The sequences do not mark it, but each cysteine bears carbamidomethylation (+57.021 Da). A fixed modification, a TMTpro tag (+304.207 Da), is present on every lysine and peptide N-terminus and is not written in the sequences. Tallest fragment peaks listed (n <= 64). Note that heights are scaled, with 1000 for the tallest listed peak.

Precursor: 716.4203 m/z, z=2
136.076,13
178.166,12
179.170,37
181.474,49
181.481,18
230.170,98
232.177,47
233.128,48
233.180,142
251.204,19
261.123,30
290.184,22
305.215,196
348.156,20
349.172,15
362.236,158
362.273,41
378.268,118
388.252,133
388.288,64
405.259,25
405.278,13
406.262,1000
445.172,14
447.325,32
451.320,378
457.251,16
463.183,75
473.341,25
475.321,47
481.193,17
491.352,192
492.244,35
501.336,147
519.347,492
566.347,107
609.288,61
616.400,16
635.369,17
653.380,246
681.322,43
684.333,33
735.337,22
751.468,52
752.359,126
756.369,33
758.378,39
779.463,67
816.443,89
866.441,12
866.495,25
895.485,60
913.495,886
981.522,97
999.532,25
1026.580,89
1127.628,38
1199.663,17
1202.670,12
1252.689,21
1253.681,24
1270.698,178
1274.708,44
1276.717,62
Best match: TIPYSDK 0.99
Mods: only the fixed ones | Precursor mass error: -0.4 ppm | Bond coverage: 6 of 6 | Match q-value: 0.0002 | Precursor neutral mass: 1430.826 Da
Peak labels: immonium Y at 136.076 | int PY-CO at 233.128 | int PY at 261.123 | intact tag at 305.215 | int PYS at 348.156 | a1 at 378.268 | b1 at 406.262 | y1 at 451.320 | y5^2 at 457.251 | int PYSD at 463.183 | a2 at 491.352 | b2-H2O at 501.336 | b2 at 519.347 | y2 at 566.347 | b3 at 616.400 | y3-H2O at 635.369 | y3 at 653.380 | a4 at 751.468 | b4 at 779.463 | y4 at 816.443 | b5 at 866.495 | y5-H2O at 895.485 | y5 at 913.495 | b6 at 981.522 | y6 at 1026.580

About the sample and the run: Species in the dataset: Homo sapiens and Mus musculus. Conditions of this sample: run type: fraction series; material: hippocampus; tmt channels: wild type and Crbn knockout mice (4 each); fraction: 10. Peptides were generated by digestion with trypsin. Instrument used: Orbitrap Eclipse. Fragmentation used: HCD.